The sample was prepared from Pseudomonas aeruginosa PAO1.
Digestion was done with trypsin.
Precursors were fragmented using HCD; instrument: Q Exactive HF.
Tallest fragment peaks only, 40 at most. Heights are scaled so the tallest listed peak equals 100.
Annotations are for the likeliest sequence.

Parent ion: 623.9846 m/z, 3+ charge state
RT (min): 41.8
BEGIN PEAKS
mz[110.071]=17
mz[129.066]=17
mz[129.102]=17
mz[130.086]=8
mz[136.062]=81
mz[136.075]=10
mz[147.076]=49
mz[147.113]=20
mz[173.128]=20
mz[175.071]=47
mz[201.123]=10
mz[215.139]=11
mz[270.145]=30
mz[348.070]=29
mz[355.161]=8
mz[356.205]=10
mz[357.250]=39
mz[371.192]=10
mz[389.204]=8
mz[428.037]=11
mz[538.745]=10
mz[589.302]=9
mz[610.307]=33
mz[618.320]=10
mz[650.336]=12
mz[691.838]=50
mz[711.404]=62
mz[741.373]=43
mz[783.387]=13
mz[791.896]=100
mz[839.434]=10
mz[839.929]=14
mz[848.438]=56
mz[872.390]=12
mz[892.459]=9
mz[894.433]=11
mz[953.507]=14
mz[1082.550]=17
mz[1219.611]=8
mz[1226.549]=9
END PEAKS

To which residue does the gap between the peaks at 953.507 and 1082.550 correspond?
The distance between the peaks is 129.043, which fits the residue mass of glutamate (E), 129.043.

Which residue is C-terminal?
Lysine, written K.

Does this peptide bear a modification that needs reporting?
No, nothing to report.

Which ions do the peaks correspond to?
110.07 imm. H | 129.10 y1-H2O | 130.09 y1-NH3 | 136.08 imm. Y | 147.08 a2 | 147.11 y1 | 173.13 int. SL-CO | 175.07 b2 | 201.12 int. SL | 215.14 int. LT | 270.15 b3-H2O | 355.16 int. QPE | 356.21 y6^2+ | 357.25 y3 | 371.19 b4-H2O | 389.20 b4 | 610.31 y10^2+ | 691.84 y11^2+ | 711.40 y6 | 741.37 y12^2+ | 783.39 y13-NH3^2+ | 791.90 y13^2+ | 839.43 y14-H2O^2+ | 839.93 y14-NH3^2+ | 848.44 y14^2+ | 953.51 y8 | 1082.55 y9 | 1219.61 y10

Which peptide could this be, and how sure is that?
SSLTVYHENQPEQPLK
Estimated confidence: 99%

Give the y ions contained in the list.
y1, y3, y6, y8, y9, y10, y11, y12, y13 and y14.

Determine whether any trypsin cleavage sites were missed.
No missed sites.

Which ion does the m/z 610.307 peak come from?
It is y10^2+ at m/z 610.307: the last 10 residues (HENQPEQPLK), charge 2+.